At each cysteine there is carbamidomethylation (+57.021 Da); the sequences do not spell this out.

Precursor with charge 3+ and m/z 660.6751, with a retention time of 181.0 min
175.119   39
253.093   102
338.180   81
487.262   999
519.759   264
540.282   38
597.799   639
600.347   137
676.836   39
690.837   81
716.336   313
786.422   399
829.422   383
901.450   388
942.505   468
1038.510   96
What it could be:
- MRADLEIIHDWIPAGSR 0.99
PTMs: none
Precursor error: -0.6 ppm
Bonds covered: 8 of 16
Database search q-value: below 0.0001
Protein: Methionine biosynthesis protein MetW (metW, Q88CT2)
Neutral mass: 1979.003 Da
Residues whose order the peaks leave open: M1-E6, P13-S16
Peak annotations: {"y1": 175.119, "y5": 487.262, "y6": 600.347, "y7": 786.422, "y8": 901.450, "y9": 1038.510, "y9++": 519.759, "b6": 716.336, "b7": 829.422, "b8": 942.505, "b9++": 540.282, "b10++": 597.799, "b11++": 690.837, "int. HD": 253.093}

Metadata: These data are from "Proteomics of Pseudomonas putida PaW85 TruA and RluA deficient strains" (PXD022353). The sample was taken from Pseudomonas putida KT2440. Enzymatic digestion was performed using trypsin. Instrument for these spectra: LTQ Orbitrap XL.